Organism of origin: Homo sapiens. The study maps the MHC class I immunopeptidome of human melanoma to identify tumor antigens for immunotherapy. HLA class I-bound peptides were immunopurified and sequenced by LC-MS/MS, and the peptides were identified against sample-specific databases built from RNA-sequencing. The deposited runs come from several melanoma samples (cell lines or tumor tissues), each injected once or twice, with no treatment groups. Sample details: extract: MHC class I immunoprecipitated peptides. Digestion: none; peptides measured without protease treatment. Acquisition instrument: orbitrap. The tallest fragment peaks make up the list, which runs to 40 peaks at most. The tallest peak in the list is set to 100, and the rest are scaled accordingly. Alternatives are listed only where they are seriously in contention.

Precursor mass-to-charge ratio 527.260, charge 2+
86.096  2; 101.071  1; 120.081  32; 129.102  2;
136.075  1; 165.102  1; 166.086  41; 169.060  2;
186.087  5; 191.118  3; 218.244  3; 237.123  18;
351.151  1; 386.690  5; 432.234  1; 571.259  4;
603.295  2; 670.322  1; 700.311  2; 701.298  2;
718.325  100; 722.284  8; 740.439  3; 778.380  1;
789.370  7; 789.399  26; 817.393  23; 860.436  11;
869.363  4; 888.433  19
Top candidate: FQRGNDVAF (99%)
Modifications: none | Monoisotopic mass: 1052.5039 Da | Cleavages seen: 6 of 8 | Source protein: Galectin-3 (LGALS3, P17931) | Residues: 149-157 | Taxon: Homo sapiens | Stretches of unproven order: F1-Q2, G4-N5
Peak assignments: 101.071: imm Q; 120.081: imm F; 166.086: y1; 237.123: y2; 351.151: b6-17^2+; 432.234: b3; 603.295: b5; 700.311: b6-18; 701.298: b6-17; 718.325: b6; 778.380: y7; 789.399: a7; 817.393: b7; 860.436: a8; 888.433: b8